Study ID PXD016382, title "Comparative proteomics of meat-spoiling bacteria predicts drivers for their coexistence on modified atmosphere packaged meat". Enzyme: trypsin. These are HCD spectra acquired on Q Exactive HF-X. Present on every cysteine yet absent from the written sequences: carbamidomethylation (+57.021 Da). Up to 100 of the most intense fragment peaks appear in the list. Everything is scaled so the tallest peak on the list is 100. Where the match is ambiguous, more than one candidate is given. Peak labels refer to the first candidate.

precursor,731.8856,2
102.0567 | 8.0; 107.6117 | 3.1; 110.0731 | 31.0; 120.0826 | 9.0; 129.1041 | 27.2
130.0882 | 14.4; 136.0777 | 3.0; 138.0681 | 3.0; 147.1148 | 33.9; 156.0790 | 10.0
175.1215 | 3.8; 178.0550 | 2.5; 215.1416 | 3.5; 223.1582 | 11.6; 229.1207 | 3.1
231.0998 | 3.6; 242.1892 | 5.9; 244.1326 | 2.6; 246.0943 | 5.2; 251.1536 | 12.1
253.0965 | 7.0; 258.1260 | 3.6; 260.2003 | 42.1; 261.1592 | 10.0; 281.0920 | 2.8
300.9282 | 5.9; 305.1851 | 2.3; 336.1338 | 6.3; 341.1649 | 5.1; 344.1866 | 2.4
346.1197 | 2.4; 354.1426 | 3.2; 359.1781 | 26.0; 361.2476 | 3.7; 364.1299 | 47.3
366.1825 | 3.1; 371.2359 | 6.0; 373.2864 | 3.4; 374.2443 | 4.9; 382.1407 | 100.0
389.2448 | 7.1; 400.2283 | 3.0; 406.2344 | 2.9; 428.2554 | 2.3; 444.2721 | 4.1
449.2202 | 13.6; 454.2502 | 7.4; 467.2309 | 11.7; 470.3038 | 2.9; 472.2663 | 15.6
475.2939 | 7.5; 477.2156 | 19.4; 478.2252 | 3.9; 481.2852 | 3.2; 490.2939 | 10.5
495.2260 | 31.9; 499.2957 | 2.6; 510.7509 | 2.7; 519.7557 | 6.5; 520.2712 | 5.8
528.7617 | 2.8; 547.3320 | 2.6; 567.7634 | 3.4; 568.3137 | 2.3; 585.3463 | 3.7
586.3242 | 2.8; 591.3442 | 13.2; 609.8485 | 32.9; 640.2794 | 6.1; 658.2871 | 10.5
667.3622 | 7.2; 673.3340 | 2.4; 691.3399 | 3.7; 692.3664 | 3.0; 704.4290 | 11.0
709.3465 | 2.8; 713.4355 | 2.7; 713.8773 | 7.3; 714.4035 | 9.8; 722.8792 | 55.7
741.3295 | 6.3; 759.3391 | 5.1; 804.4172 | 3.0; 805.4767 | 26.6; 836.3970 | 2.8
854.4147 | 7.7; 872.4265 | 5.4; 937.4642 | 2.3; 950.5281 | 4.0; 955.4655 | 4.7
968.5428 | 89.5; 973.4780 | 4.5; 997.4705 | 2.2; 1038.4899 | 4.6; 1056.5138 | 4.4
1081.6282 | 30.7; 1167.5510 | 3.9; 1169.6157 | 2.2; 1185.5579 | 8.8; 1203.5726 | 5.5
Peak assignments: {"a1": 102.0567, "H immonium": 110.0731, "y1-H2O": 129.1041, "y1-NH3": 130.0882, "Y immonium": 136.0777, "y1": 147.1148, "internal-TL": 215.1416, "internal-HI-CO": 223.1582, "internal-TE": 231.0998, "y2-H2O": 242.1892, "internal-HI": 251.1536, "internal-DH": 253.0965, "y2": 260.2003, "internal-TEL": 344.1866, "a3": 354.1426, "b3-H2O": 364.1299, "internal-DHI": 366.1825, "y3-H2O": 371.2359, "b3": 382.1407, "y3": 389.2448, "a4": 467.2309, "b4-H2O": 477.2156, "y4": 490.2939, "b4": 495.2260, "b9-H2O^2+": 528.7617, "y5": 591.3442, "y10^2+": 609.8485, "b5-H2O": 640.2794, "b5": 658.2871, "y11^2+": 667.3622, "y6": 704.4290, "precursor-H2O^2+": 722.8792, "b6-H2O": 741.3295, "b6": 759.3391, "y7": 805.4767, "b7-H2O": 854.4147, "b7": 872.4265, "y8-H2O": 950.5281, "b8-H2O": 955.4655, "y8": 968.5428, "b8": 973.4780, "b9-H2O": 1056.5138, "y9": 1081.6282, "b10-H2O": 1185.5579, "b10": 1203.5726}
Assignment: EDHIYTLTTELK (99%)
PTMs: none
Precursor mass error: +14.7 ppm
Bonds covered: 11 of 11
Protein match: DNA repair protein RecN (recN, A0AAW8RAX9)
Residues the ladder does not order: none